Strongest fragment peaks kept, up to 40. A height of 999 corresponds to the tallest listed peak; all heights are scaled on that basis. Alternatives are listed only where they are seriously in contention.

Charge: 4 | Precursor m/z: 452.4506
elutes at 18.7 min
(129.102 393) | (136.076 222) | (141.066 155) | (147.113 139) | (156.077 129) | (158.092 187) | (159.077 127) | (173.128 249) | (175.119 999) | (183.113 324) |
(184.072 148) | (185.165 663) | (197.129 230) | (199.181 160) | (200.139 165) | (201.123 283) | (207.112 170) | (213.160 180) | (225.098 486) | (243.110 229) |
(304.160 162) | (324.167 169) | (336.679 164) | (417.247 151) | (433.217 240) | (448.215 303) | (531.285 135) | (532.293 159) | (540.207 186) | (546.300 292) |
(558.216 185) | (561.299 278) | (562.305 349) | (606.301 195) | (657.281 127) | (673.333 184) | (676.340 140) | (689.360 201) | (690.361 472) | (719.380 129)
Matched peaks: y2-H2O at 225.098, y2 at 243.110, y5-H2O at 540.207, y5 at 558.216, y6 at 657.281
Peptide: NNEGSFHLNHVEADHS (prob. 60%)

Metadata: Digest: trypsin. MS/MS fragmentation: HCD.